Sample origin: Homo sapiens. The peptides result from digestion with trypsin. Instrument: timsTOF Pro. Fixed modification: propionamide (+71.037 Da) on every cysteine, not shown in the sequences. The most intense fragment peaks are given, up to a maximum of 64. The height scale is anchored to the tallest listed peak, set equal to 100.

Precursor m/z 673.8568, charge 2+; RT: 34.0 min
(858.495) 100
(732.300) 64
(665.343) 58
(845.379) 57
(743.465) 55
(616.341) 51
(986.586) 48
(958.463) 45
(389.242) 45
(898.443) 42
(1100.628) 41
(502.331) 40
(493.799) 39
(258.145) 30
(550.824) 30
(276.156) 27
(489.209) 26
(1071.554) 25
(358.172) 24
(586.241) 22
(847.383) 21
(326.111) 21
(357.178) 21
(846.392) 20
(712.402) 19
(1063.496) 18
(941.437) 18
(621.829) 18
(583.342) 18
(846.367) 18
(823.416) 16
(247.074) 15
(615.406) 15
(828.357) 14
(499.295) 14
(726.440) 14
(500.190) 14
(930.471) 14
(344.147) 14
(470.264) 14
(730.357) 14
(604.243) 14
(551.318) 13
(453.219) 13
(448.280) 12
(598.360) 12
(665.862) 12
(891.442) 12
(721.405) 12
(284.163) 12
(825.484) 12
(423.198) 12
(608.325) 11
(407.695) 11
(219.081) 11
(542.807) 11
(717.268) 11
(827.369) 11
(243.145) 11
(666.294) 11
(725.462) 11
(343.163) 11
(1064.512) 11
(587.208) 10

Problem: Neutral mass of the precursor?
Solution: The neutral mass is 1345.699 Da, from (m/z − 1.00728) × 2.

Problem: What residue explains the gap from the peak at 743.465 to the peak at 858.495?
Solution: For a gap of 115.030, the match is aspartate (D), with residue mass 115.027.

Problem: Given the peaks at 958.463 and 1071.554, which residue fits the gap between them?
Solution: A residue mass of 113.084, that of leucine or isoleucine (L/I), matches the observed gap of 113.091.

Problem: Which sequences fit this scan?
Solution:
1. DMNKDQILLEK (firm)

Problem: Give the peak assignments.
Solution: {"a2": 219.081, "int NK": 243.145, "b2": 247.074, "y2-H2O": 258.145, "y2": 276.156, "int DQI": 357.178, "int NKD": 358.172, "y3": 389.242, "b7²⁺": 423.198, "int DQIL": 470.264, "b4": 489.209, "y8²⁺": 493.799, "y4": 502.331, "y9²⁺": 550.824, "b5-NH3": 587.208, "b5": 604.243, "y5": 615.406, "y10²⁺": 616.341, "prec-NH3²⁺": 665.343, "y6-H2O": 725.462, "y6-NH3": 726.440, "b6": 732.300, "y6": 743.465, "b7-H2O": 827.369, "b7-NH3": 828.357, "b7": 845.379, "y7": 858.495, "a8": 930.471, "b8-NH3": 941.437, "b8": 958.463, "y8": 986.586, "b9": 1071.554, "y9": 1100.628}